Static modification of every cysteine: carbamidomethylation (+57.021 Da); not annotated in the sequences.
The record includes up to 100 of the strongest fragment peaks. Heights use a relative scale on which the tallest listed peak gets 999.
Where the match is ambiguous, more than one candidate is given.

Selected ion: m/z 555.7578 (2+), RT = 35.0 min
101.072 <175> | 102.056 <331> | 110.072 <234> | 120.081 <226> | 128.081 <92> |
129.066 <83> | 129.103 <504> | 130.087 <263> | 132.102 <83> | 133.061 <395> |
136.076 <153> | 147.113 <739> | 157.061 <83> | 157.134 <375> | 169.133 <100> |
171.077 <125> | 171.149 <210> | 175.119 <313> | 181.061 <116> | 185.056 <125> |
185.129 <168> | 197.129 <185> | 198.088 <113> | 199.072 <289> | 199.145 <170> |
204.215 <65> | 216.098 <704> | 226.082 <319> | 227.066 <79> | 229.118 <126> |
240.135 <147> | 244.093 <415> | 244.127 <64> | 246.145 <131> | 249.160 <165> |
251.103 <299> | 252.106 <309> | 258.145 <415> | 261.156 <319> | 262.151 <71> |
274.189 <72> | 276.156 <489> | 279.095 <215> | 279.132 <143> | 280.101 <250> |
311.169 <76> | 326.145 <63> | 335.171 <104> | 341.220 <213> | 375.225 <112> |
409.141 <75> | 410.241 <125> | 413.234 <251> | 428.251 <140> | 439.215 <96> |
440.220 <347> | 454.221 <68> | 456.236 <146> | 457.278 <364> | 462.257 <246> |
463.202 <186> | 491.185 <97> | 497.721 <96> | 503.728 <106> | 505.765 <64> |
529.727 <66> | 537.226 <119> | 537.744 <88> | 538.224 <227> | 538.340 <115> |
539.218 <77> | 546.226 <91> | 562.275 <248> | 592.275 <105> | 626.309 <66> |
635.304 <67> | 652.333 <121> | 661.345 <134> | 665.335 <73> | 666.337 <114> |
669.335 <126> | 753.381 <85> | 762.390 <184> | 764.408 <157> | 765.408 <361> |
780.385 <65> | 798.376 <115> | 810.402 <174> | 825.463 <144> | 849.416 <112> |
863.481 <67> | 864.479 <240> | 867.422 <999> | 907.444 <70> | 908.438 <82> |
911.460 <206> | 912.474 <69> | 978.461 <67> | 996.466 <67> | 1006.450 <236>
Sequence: NEGGTW(kyn)SVEK
How sure: 0.90
PTMs: oxidation to kynurenine on W6 | Chemical formula: C46H71N13O19 | Monoisotopic mass: 1109.4989 Da | Matched intensity: 34% | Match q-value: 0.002 | Source protein: Methanethiol oxidase (SELENBP1, Q13228) | Position in protein: 280-289 | Taxon: Homo sapiens | Precursor neutral mass: 1109.501 Da | Order not fixed by the main ion series: none
Fragment annotation:
102.06 → imm. E
129.10 → y(1)-H2O
130.09 → y(1)-NH3
147.11 → y(1)
216.10 → a(2)
226.08 → b(2)-H2O
227.07 → b(2)-NH3
244.09 → b(2)
258.15 → y(2)-H2O
276.16 → y(2)
375.23 → y(3)
462.26 → y(4)
635.30 → y(5)-NH3
652.33 → y(5)
753.38 → y(6)
810.40 → y(7)
849.42 → y(8)-H2O
867.42 → y(8)
978.46 → y(9)-H2O
996.47 → y(9)

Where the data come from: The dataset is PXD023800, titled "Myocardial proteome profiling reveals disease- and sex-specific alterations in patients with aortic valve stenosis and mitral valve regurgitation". The analysed material came from Homo sapiens. Experimental condition: run type: pooled QC; method: Q Exactive HF-X, label-free data-dependent acquisition, unfractionated. Cleavage enzyme: trypsin. Fragmented by HCD.